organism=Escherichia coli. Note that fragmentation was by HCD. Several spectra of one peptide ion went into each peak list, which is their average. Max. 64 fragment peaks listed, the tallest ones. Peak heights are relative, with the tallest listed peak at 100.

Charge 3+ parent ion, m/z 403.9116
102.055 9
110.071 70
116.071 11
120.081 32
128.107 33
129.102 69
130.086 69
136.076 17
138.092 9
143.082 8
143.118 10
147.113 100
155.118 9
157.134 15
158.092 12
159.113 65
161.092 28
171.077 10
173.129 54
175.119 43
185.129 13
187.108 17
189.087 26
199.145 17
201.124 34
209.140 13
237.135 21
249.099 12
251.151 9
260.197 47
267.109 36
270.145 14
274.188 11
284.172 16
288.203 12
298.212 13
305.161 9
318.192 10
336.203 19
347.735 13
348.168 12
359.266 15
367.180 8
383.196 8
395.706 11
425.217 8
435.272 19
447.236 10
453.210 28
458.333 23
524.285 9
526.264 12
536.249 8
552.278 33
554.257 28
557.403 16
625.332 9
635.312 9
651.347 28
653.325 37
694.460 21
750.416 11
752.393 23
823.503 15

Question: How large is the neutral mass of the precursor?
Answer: By the relation M = (m/z − 1.00728) × 3, M is 1208.713 Da.

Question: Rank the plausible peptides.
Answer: VTSVEHVVVLK (confidence 99%)

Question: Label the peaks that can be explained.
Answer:
  147.113 y1
  260.197 y2
  359.266 y3
  458.333 y4
  557.403 y5
  694.460 y6
  347.735 y6++
  823.503 y7
  201.124 b2
  653.325 b6
  752.393 b7
  129.102 y1-H2O
  130.086 y1-NH3
  270.145 b3-H2O
  635.312 b6-H2O
  173.129 a2
  625.332 a6
  298.212 int. VVV
  336.203 int. HVV
  435.272 int. HVVV
  453.210 int. SVEH
  102.055 immonium E
  110.071 immonium H